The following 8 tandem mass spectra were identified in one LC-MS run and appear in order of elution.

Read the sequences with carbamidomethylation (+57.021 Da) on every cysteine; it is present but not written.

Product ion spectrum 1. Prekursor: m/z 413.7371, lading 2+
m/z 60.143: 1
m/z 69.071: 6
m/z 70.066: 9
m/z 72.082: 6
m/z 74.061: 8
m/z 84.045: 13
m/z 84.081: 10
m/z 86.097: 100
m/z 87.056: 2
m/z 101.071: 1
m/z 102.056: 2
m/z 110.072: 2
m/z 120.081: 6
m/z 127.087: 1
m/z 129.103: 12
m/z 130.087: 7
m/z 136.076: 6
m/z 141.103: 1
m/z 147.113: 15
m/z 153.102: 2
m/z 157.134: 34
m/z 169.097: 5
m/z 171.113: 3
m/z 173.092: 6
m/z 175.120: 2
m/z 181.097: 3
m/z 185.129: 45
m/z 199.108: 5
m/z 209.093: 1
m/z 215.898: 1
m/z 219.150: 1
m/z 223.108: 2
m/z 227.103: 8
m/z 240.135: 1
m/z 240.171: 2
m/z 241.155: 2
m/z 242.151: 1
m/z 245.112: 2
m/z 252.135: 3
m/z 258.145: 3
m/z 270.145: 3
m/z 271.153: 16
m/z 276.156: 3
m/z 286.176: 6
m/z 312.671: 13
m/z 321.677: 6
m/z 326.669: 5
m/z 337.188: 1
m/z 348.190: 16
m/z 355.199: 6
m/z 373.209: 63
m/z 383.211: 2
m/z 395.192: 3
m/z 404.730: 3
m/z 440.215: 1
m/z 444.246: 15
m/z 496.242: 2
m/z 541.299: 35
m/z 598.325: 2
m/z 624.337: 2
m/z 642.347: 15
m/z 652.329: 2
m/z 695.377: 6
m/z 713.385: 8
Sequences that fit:
- IATPAPEK - 99%
Modified residues: none; Intensity explained: 89%; Order not fixed by the main ion series: none
Ions assigned: 70.066 Imm-P, 74.061 Imm-T, 84.045 Imm-E-H2O, 84.081 Imm-K-NH3, 86.097 Imm-L/I, 102.056 Imm-E, 129.103 y1-H2O, 130.087 y1-NH3, 141.103 internal-PA-CO, 147.113 y1, 157.134 a2, 169.097 internal-PA, 171.113 internal-TP-CO, 173.092 internal-AT, 181.097 internal-TP-H2O, 185.129 b2, 199.108 internal-TP, 209.093 internal-PE-H2O, 227.103 internal-PE, 252.135 internal-ATP-H2O, 258.145 y2-H2O, 270.145 internal-ATP, 271.153 y5++, 276.156 y2, 286.176 b3, 312.671 y6-H2O++, 321.677 y6++, 348.190 y7-H2O++, 355.199 y3-H2O, 373.209 y3, 395.192 internal-PAPE, 404.730 precursor-H2O++, 444.246 y4, 541.299 y5, 624.337 y6-H2O, 642.347 y6, 695.377 y7-H2O, 713.385 y7

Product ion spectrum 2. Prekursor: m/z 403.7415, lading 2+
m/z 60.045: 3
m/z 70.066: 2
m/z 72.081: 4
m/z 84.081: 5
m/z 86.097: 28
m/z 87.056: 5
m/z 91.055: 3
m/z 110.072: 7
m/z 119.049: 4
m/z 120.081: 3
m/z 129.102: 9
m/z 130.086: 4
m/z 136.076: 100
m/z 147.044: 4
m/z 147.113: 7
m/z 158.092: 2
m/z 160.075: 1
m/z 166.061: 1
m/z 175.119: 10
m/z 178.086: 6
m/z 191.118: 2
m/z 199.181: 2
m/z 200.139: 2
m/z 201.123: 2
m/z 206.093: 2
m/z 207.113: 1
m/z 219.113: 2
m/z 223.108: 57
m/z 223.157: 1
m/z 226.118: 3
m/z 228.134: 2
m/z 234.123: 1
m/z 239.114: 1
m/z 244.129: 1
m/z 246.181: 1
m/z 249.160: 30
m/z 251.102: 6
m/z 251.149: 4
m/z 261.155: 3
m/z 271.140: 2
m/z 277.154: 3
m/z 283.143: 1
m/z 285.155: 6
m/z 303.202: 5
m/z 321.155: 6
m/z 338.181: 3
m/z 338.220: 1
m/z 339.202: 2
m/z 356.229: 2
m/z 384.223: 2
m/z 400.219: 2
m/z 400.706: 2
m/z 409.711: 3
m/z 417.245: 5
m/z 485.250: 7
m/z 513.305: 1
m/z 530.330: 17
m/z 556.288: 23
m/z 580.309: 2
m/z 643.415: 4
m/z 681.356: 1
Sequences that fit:
- YILNGVK - 99%
Modified residues: none; Intensity explained: 57%; Order not fixed by the main ion series: none
Ions assigned: 72.081 Imm-V, 84.081 Imm-K-NH3, 86.097 Imm-L/I, 87.056 Imm-N, 129.102 y1-H2O, 130.086 y1-NH3, 136.076 Imm-Y, 147.113 y1, 200.139 internal-LN-CO, 228.134 internal-LN, 246.181 y2, 249.160 a2, 271.140 internal-NGV, 277.154 b2, 285.155 internal-LNG, 303.202 y3, 384.223 internal-LNGV, 400.219 y4-NH3, 417.245 y4, 513.305 y5-NH3, 530.330 y5, 643.415 y6

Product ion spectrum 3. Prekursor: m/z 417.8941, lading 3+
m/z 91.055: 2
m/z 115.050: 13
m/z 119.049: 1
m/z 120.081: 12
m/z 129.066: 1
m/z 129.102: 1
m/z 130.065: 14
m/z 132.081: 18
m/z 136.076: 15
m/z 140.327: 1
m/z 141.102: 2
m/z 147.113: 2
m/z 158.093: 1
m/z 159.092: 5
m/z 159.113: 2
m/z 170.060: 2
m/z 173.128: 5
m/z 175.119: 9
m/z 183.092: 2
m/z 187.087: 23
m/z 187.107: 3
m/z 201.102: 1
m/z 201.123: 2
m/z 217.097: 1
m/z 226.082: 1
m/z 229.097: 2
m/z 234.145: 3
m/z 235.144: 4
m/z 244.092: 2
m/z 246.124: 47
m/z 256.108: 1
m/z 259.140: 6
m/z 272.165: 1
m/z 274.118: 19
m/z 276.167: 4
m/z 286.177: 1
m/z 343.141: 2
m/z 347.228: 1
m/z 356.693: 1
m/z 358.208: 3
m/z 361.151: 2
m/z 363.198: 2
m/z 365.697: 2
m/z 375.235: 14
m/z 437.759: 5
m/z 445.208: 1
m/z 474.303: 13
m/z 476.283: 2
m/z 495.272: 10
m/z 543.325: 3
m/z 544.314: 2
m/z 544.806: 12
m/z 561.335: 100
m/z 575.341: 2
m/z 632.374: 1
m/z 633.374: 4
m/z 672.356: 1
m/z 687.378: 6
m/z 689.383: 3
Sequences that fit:
- YVDRLELSTR - 99%
Modified residues: none; Intensity explained: 17%; Order not fixed by the main ion series: R4-E6
Ions assigned: 136.076 Imm-Y, 158.093 y1-NH3, 175.119 y1, 235.144 a2, 259.140 y2-NH3, 276.167 y2, 363.198 y3, 437.759 y7++, 476.283 y4, 495.272 y8++, 544.806 y9++
Another precursor seems to contribute: SWSVVTR/2 at m/z 417.73, with 274.118 b2, 361.151 b3, 375.235 y3, 474.303 y4, 561.335 y5

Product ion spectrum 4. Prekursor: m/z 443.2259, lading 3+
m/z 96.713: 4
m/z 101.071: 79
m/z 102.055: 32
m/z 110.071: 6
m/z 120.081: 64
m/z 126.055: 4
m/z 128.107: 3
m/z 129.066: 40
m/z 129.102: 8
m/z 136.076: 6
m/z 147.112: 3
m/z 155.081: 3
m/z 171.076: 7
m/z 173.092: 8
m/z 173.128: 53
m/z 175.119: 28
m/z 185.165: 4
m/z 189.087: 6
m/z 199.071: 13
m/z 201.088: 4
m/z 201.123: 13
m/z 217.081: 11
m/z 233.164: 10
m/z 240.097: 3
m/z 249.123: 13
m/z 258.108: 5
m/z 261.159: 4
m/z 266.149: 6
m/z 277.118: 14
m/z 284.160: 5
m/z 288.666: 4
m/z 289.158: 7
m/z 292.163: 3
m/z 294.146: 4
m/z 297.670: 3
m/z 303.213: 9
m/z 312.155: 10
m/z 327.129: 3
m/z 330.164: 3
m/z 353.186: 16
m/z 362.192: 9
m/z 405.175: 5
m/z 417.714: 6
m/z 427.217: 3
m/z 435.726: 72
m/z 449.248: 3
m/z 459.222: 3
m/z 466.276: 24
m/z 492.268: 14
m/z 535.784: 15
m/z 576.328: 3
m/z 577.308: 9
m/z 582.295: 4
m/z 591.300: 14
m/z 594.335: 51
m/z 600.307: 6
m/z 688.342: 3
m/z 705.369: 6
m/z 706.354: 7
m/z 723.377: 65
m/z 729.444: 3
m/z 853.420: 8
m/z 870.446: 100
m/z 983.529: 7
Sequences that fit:
- GAESIFEQYKR - 99%
Modified residues: none; Intensity explained: 92%; Order not fixed by the main ion series: G1-A2
Ions assigned: 101.071 a2, 102.055 Imm-E, 120.081 Imm-F, 129.066 b2, 136.076 Imm-Y, 173.092 internal-AE-CO, 173.128 internal-SI-CO, 175.119 y1, 189.087 internal-ES-CO, 199.071 internal-ES-H2O, 201.088 internal-AE, 201.123 internal-SI, 217.081 internal-ES, 233.164 internal-IF-CO, 240.097 b3-H2O, 249.123 internal-FE-CO, 258.108 b3, 261.159 internal-IF, 277.118 internal-FE, 289.158 y4-NH3++, 292.163 internal-YK, 297.670 y4++, 303.213 y2, 312.155 internal-ESI-H2O, 327.129 b4-H2O, 330.164 internal-ESI, 353.186 y5-H2O++, 362.192 y5++, 405.175 internal-FEQ, 427.217 y6-NH3++, 435.726 y6++, 449.248 y3-NH3, 466.276 y3, 492.268 y7++, 535.784 y8++, 576.328 y4-H2O, 577.308 y4-NH3, 591.300 y9-H2O++, 594.335 y4, 600.307 y9++, 705.369 y5-H2O, 706.354 y5-NH3, 723.377 y5, 853.420 y6-NH3, 870.446 y6, 983.529 y7

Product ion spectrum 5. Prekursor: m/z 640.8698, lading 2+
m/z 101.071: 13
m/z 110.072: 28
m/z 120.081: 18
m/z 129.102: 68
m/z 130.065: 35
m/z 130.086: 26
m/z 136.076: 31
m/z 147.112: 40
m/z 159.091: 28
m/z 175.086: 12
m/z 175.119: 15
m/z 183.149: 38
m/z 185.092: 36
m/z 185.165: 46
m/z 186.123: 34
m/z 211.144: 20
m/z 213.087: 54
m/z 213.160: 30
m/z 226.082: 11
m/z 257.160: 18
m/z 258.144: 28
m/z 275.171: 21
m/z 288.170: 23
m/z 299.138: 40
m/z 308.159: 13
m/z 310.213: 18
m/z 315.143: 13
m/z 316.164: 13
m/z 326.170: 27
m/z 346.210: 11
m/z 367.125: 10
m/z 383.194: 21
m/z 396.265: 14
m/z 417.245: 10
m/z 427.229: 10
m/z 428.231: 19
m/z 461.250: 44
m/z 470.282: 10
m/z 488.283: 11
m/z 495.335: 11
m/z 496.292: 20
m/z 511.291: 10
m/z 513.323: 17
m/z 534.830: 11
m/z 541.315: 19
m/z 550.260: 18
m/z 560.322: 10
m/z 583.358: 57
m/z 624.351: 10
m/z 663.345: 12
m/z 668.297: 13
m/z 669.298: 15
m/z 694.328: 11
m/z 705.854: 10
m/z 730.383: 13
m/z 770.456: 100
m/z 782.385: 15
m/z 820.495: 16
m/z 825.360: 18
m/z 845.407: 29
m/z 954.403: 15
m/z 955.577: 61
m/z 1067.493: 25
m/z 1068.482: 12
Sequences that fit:
- DPIGKPLVWQK - 99%
Modified residues: none; Intensity explained: 62%; Order not fixed by the main ion series: P6-L7
Ions assigned: 101.071 Imm-Q, 129.102 y1-H2O, 130.086 y1-NH3, 147.112 y1, 159.091 Imm-W, 183.149 internal-PI-CO, 185.092 a2, 185.165 internal-LV-CO, 186.123 internal-GK, 211.144 internal-PI, 213.087 b2, 213.160 internal-LV, 257.160 y2-H2O, 258.144 y2-NH3, 275.171 y2, 308.159 b3-H2O, 310.213 internal-PLV, 315.143 internal-WQ, 326.170 b3, 383.194 b4, 461.250 y3, 496.292 internal-PLVW, 511.291 b5, 534.830 y9++, 560.322 y4, 583.358 y10++, 624.351 internal-PLVWQ, 770.456 y6, 820.495 b8, 955.577 y8

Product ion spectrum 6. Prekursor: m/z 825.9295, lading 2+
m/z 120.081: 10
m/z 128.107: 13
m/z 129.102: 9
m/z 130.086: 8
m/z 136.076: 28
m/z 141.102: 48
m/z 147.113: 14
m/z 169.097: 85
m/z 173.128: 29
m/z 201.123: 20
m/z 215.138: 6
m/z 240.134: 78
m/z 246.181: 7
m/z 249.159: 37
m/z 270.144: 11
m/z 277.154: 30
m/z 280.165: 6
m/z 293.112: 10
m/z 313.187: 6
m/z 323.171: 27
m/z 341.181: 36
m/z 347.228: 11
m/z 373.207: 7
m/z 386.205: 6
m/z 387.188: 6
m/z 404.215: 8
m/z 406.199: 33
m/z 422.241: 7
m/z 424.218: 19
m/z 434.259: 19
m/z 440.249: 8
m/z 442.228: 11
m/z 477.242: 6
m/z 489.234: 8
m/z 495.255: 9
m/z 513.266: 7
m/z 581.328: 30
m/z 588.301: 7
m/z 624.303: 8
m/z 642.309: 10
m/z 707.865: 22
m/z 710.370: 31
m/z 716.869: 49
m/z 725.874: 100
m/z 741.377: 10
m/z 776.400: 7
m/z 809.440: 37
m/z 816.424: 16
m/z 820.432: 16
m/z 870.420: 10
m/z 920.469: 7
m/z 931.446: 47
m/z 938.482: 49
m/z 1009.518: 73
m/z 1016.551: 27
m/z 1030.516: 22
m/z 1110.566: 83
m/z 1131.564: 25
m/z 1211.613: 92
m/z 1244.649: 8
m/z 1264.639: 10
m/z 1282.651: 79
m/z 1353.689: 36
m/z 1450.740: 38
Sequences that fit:
- VTPAATTAEVEFSTVK - 99%
Modified residues: none; Intensity explained: 70%; Order not fixed by the main ion series: none
Ions assigned: 120.081 Imm-F, 129.102 y1-H2O, 130.086 y1-NH3, 141.102 internal-PA-CO, 147.113 y1, 169.097 internal-PA, 173.128 a2, 201.123 b2, 240.134 internal-PAA, 246.181 y2, 270.144 internal-TPA, 280.165 b3-H2O, 341.181 internal-TPAA, 347.228 y3, 422.241 b5-H2O, 434.259 y4, 440.249 b5, 442.228 internal-PAATT, 513.266 internal-PAATTA, 581.328 y5, 710.370 y6, 716.869 y14-H2O++, 725.874 y14++, 776.400 y15++, 809.440 y7, 920.469 y8-H2O, 938.482 y8, 1009.518 y9, 1110.566 y10, 1211.613 y11, 1264.639 y12-H2O, 1282.651 y12, 1353.689 y13, 1450.740 y14

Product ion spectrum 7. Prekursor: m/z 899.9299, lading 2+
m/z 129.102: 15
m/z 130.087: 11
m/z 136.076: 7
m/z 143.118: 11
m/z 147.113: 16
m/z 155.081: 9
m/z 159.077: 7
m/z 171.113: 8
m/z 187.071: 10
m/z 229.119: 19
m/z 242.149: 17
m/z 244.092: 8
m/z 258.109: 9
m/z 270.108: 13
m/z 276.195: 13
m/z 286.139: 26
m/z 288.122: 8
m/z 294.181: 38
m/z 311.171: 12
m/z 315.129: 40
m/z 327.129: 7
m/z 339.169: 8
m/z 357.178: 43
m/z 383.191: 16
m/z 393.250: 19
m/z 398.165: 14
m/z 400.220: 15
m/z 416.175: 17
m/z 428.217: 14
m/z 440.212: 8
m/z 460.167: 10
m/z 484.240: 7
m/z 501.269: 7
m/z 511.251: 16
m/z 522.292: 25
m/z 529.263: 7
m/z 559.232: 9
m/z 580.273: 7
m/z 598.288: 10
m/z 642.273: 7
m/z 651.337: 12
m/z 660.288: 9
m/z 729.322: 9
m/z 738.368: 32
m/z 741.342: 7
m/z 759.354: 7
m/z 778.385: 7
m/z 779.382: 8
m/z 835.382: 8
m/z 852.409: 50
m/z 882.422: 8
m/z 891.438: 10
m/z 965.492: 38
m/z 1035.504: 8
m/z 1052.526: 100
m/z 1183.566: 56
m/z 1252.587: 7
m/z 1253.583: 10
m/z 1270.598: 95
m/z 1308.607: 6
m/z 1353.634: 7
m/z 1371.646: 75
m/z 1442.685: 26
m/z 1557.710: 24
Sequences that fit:
- AGIDATSMSLNSEEVFK - 99%
Modified residues: none; Intensity explained: 77%; Order not fixed by the main ion series: A1-I3
Ions assigned: 129.102 y1-H2O, 130.087 y1-NH3, 143.118 internal-GI-CO, 147.113 y1, 159.077 internal-DA-CO, 171.113 internal-GI, 187.071 internal-DA, 229.119 internal-ID, 242.149 b3, 286.139 internal-GID, 294.181 y2, 339.169 b4-H2O, 357.178 b4, 393.250 y3, 400.220 a5, 428.217 b5, 460.167 internal-NSEE, 501.269 a6, 511.251 b6-H2O, 522.292 y4, 529.263 b6, 598.288 b7-H2O, 651.337 y5, 729.322 b8-H2O, 738.368 y6, 835.382 y7-NH3, 852.409 y7, 965.492 y8, 1035.504 y9-NH3, 1052.526 y9, 1183.566 y10, 1252.587 y11-H2O, 1253.583 y11-NH3, 1270.598 y11, 1353.634 y12-H2O, 1371.646 y12, 1442.685 y13, 1557.710 y14

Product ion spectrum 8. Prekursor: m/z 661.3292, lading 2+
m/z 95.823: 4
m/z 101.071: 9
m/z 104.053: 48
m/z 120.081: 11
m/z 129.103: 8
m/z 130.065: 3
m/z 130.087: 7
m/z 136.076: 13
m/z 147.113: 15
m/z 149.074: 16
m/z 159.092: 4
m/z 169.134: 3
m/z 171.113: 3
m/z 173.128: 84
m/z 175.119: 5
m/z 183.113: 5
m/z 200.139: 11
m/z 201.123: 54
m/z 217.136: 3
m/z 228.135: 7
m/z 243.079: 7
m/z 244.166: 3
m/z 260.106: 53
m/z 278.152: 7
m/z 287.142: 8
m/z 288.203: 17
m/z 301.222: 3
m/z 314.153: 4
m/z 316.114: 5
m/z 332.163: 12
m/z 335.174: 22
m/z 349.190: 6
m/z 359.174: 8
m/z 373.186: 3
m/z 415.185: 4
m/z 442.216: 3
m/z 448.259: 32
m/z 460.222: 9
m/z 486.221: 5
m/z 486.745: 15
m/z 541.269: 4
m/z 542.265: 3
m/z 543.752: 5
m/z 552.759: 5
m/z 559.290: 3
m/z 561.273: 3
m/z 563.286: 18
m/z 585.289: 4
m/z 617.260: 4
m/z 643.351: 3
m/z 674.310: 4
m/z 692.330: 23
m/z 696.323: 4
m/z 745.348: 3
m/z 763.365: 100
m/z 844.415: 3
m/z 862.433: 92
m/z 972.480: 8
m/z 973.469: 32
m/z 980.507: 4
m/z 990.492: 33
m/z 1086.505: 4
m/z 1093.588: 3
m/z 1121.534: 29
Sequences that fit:
- SLMQVAEDLGMK - 99%
Modified residues: none; Intensity explained: 83%; Order not fixed by the main ion series: S1-L2
Ions assigned: 101.071 Imm-Q, 104.053 Imm-M, 129.103 y1-H2O, 130.087 y1-NH3, 147.113 y1, 171.113 internal-VA, 173.128 a2, 183.113 b2-H2O, 200.139 internal-QV-CO, 201.123 b2, 228.135 internal-QV, 260.106 internal-MQ, 278.152 y2, 314.153 b3-H2O, 316.114 internal-AED, 332.163 b3, 335.174 y3, 359.174 internal-MQV, 415.185 internal-VAED, 442.216 b4-H2O, 448.259 y4, 460.222 b4, 486.745 y9-H2O++, 542.265 b5-NH3, 552.759 y10-NH3++, 559.290 b5, 561.273 y10++, 563.286 y5, 692.330 y6, 745.348 y7-H2O, 763.365 y7, 862.433 y8, 972.480 y9-H2O, 973.469 y9-NH3, 990.492 y9, 1121.534 y10

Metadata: The sample was sourced from Segatella baroniae B14. Protein extraction, SDS-PAGE, in-gel tryptic digest, STAGE tips; nano-LC (C18, 110 min gradient) on Q Exactive HF-X, label-free quantification with MaxQuant. Experimental condition: strain: B14; material: cells; medium: M2-B. Digestion was done with trypsin. The technique used to fragment the peptides was HCD.